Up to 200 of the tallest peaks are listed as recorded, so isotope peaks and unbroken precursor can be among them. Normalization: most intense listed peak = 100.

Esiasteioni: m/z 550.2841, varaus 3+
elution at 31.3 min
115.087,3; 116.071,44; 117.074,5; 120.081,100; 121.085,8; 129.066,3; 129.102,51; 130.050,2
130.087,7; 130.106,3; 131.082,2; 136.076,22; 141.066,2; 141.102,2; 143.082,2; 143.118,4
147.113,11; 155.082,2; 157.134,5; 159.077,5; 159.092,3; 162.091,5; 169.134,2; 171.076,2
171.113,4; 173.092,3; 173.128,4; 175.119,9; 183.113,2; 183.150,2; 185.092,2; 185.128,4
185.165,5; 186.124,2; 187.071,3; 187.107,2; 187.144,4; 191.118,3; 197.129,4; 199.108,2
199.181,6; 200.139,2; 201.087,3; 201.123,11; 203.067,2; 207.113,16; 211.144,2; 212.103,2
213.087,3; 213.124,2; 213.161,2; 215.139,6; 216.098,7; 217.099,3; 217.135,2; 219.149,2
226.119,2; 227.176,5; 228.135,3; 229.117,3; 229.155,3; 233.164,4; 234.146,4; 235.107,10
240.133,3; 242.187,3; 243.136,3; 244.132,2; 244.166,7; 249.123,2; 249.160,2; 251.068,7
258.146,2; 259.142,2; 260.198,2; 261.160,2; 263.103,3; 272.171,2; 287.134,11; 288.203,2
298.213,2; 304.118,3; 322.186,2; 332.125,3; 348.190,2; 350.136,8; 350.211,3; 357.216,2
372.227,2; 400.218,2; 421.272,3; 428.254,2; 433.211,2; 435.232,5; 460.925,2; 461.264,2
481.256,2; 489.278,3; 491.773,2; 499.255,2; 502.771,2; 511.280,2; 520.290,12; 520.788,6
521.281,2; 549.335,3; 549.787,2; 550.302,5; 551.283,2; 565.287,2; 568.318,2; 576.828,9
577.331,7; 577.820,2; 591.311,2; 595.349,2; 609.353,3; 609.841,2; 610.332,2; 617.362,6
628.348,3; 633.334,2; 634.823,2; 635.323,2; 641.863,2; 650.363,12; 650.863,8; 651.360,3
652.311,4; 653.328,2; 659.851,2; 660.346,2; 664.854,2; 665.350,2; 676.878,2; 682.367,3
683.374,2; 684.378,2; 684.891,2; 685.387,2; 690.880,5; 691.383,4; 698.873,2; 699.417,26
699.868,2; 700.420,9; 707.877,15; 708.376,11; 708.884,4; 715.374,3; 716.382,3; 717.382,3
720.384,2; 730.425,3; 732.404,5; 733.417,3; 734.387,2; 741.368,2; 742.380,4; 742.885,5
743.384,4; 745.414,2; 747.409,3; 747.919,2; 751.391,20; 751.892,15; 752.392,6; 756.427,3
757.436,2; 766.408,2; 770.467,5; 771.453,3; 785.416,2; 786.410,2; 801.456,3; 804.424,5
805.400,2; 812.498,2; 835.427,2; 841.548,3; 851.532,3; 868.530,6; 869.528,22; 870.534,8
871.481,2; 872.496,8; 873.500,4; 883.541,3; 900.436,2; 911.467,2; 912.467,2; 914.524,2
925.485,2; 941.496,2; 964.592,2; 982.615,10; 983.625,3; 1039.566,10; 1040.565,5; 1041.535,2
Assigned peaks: y1 +K = 147.113, y2 +S = 234.146, y3 +N = 348.190, y6 +DRL = 732.404, y7++ +H = 435.232, y8++ +L = 491.773, y9 +G = 1039.566, y9++ = 520.290, y10++ +L = 576.828, y11++ +F = 650.363, y12++ +D = 707.877, y13++ +S = 751.391, b2 +FS = 235.107, b3 +D = 350.136, y1-H2O = 129.102, y1-NH3 = 130.087, y6-NH3 = 715.374, y9-H2O++ = 511.280, y10-NH3++ = 568.318, y12-H2O++ = 698.873, y13-H2O++ = 742.380, y13-NH3++ = 742.885, b3-H2O = 332.125, a2 = 207.113, DFLG internal = 433.211, imm(F) = 120.081, imm(F) isotope = 121.085, y1-H2O isotope = 130.106, y9++ isotope = 520.788, y10++ isotope = 577.331, y11++ isotope = 650.863, y11++ 2nd isotope = 651.360, y12++ isotope = 708.376, y12++ 2nd isotope = 708.884, y13-NH3++ isotope = 743.384, y13++ isotope = 751.892, y13++ 2nd isotope = 752.392, y9 isotope = 1040.565
Candidates, best first:
#1 FSDFLGLHDRLNSK 0.99
Modifications: none; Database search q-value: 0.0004; Neutral mass: 1647.830 Da; Residues whose order the peaks leave open: D9-L11

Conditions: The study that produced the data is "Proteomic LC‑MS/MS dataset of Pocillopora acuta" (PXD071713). Sample from Pocillopora acuta. Experimental condition: material: whole larvae (pool of 10); time: planula larva. The peptides result from digestion with trypsin. Which instrument and fragmentation? Q Exactive HF and HCD.